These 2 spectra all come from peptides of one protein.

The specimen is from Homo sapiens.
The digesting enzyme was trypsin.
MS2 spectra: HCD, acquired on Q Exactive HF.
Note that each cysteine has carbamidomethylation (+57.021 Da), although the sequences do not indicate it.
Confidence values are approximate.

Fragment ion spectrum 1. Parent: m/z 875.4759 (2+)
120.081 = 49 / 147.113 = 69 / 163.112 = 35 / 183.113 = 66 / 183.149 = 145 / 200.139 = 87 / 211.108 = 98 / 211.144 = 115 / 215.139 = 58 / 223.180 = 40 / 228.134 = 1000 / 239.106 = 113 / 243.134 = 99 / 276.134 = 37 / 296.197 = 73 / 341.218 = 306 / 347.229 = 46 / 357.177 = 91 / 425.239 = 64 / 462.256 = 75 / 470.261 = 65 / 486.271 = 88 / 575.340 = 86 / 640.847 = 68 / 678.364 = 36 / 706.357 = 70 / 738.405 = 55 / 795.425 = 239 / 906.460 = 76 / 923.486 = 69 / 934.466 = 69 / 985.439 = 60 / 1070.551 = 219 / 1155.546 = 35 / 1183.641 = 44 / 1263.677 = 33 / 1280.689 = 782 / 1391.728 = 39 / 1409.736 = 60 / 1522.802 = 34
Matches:
1. INLEPIFQGYIDSLK, 0.99
Labelled peaks: 120.081 imm F | 147.113 y1 | 183.149 internal PI-CO | 200.139 a2 | 211.108 b2-NH3 | 211.144 internal PI | 215.139 internal LE-CO | 228.134 b2 | 243.134 internal LE | 276.134 internal FQ | 341.218 b3 | 347.229 y3 | 357.177 internal NLE | 462.256 y4 | 470.261 b4 | 486.271 internal PIFQ | 575.340 y5 | 640.847 y11^2 | 706.357 internal PIFQGY | 738.405 y6 | 795.425 y7 | 906.460 y8-NH3 | 923.486 y8 | 1070.551 y9 | 1183.641 y10 | 1280.689 y11 | 1391.728 y12-H2O | 1409.736 y12

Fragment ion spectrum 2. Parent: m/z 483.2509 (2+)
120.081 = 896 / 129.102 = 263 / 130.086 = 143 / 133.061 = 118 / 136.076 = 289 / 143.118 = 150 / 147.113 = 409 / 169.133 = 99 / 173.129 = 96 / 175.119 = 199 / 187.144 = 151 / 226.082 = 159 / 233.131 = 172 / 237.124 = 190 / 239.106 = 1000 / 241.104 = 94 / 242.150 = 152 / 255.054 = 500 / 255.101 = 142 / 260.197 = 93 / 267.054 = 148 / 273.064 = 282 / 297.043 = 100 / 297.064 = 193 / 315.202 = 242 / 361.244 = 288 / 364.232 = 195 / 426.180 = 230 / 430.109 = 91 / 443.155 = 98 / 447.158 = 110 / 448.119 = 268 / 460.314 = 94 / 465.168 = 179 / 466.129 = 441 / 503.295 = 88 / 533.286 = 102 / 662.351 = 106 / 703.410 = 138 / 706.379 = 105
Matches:
1. ENDFVTLK, 0.99
Labelled peaks: 120.081 imm F | 129.102 y1-H2O | 130.086 y1-NH3 | 147.113 y1 | 226.082 b2-H2O | 260.197 y2 | 361.244 y3 | 460.314 y4

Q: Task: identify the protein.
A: Keratin, type II cytoskeletal 2 epidermal (KRT2, P35908).

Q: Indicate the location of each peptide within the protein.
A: INLEPIFQGYIDSLK (223-237), ENDFVTLK (279-286).

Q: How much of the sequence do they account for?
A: Coverage 4% (23/639 residues).